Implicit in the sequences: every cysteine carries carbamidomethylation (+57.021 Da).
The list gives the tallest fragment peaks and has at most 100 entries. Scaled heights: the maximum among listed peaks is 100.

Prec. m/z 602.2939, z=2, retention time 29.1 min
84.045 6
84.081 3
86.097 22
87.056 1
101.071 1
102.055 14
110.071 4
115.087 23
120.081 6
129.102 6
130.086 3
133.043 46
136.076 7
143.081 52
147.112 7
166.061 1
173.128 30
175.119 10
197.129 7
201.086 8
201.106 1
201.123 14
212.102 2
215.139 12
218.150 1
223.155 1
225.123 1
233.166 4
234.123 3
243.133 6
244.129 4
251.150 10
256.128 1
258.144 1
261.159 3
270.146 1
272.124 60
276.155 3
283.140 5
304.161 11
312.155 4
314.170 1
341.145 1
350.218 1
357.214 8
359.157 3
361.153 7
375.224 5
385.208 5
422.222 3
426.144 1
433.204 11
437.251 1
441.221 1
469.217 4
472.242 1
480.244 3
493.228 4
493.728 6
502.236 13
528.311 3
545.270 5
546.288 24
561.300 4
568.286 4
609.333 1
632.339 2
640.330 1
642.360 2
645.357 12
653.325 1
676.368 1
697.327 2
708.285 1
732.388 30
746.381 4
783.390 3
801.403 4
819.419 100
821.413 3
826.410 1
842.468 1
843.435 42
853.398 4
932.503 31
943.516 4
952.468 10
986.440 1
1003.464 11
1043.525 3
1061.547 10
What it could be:
#1 SLCPNAWVEK	firm, 99%
Calculated monoisotopic mass: 1202.5754 Da
Error: -1.8 ppm
Share of listed intensity explained: 35%
Bonds covered: 8 of 9
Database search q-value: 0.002
Measured neutral mass: 1202.573 Da
Fragment matches: y1 = 147.11 | y2 = 276.16 | y3 = 375.22 | y4 = 561.30 | y5 = 632.34 | y6 = 746.38 | y7 = 843.44 | y7(2+) = 422.22 | y8 = 1003.46 | y8(2+) = 502.24 | b2 = 201.12 | b3 = 361.15 | y1-H2O = 129.10 | y1-NH3 = 130.09 | y2-H2O = 258.14 | y3-H2O = 357.21 | y7-NH3 = 826.41 | y8-NH3 = 986.44 | y8-H2O(2+) = 493.23 | y8-NH3(2+) = 493.73 | a2 = 173.13 | internal PNA = 283.14 | internal PNAW = 469.22 | internal PNAWV = 568.29 | internal PNAWVE = 697.33 | Imm-E-H2O = 84.05 | Imm-K-NH3 = 84.08 | Imm-L/I = 86.10 | Imm-N = 87.06 | Imm-E = 102.06 | Imm-C(cam) = 133.04
Probably mixed in: AAEISSVLEER [z=2] - b2 = 143.08 | y1 = 175.12 | b3 = 272.12 | y2 = 304.16 | b4 = 385.21 | y3 = 433.20 | b5 = 472.24 | y4 = 546.29 | y5 = 645.36 | y6 = 732.39 | y7 = 819.42 | y8 = 932.50 | y9 = 1061.55

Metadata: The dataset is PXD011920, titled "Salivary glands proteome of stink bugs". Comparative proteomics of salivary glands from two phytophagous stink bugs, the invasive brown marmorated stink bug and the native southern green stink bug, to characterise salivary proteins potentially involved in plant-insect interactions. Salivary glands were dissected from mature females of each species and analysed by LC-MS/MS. Sample details: material: salivary glands (mature females); extract: soluble protein, trypsin digest. Digestion was done with trypsin. Instrument of acquisition: Q Exactive Plus.